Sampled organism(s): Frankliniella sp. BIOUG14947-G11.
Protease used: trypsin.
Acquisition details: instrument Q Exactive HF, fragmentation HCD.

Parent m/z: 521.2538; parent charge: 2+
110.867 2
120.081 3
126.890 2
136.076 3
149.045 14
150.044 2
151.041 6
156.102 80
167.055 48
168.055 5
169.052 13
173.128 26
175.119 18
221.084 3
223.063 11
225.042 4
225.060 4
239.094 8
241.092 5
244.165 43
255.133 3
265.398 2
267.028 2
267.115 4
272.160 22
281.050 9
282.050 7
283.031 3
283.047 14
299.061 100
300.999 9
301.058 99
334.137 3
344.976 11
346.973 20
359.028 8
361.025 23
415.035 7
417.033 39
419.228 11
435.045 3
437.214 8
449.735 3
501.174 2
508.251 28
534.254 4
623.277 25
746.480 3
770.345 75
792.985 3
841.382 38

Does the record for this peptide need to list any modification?
Yes. Mods: lactylation on K1.

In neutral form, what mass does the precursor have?
A neutral mass of 1040.493 Da follows from (m/z − 1.00728) × 2.

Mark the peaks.
y1 +R 175.119
y3 +FD 437.214
y4 +A 508.251
y5 +D 623.277
y6 +F 770.345
y7 +A 841.382
b2 +K[Lactyl]A 272.160
b3 +F 419.228
b4 +D 534.254
b2-NH3 255.133
a1 173.128
a2 244.165
int AFD 334.137
imm F 120.081

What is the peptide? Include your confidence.
1. K[Lactyl]AFDAFDR	fairly high

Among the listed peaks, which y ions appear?
y1, y3, y4, y5, y6 and y7.